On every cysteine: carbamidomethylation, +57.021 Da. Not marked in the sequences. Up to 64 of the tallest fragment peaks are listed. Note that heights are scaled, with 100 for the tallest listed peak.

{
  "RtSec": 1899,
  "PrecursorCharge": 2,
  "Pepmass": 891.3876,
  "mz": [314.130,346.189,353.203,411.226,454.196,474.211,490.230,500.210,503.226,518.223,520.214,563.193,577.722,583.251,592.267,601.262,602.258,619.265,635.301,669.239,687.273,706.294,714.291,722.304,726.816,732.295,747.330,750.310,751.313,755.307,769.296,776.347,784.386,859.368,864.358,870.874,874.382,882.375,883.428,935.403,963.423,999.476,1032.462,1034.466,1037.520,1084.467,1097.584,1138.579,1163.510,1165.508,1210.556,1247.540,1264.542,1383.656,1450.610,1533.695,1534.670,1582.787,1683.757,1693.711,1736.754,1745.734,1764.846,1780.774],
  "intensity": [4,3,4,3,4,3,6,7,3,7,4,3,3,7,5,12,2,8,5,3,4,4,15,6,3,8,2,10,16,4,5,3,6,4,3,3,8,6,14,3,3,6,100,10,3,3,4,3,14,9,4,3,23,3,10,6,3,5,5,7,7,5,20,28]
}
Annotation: {"y5": 592.27, "y8 +DEV": 935.40, "y9 +P": 1032.46, "y10 +M": 1163.51, "y11 +T": 1264.54, "y12 +W": 1450.61, "y13^2 +T": 776.35, "b4": 518.22, "b5 +T": 619.27, "b6 +M": 750.31, "y4-H2O": 503.23, "y11-NH3": 1247.54, "y13-H2O": 1533.70, "y13-NH3": 1534.67, "b3-H2O": 314.13, "b4-H2O": 500.21, "b5-H2O": 601.26, "b6-H2O": 732.30, "parent-H2O^2": 882.38}
Best match: ETTWTMPDEVAENMK (prob. 0.99)
Mods: none; Molecular formula: C75H116N18O28S2; Monoisotopic mass: 1780.7648 Da; Error: -2.3 ppm; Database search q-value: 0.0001; Protein: Uncharacterized protein (PDIGIT_LOCUS634, A0A9W4U3C6); Protein positions: 154-168; Measured neutral mass: 1780.761 Da; Residues whose order the peaks leave open: E1-T2, D8-V10, A11-K15

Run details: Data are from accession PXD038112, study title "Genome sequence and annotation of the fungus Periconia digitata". Sample source (organism): Periconia digitata. Recorded for this sample: strain: Y3 (CNCM I-4278); material: mycelium. Digest: trypsin. Acquisition was done on timsTOF Pro.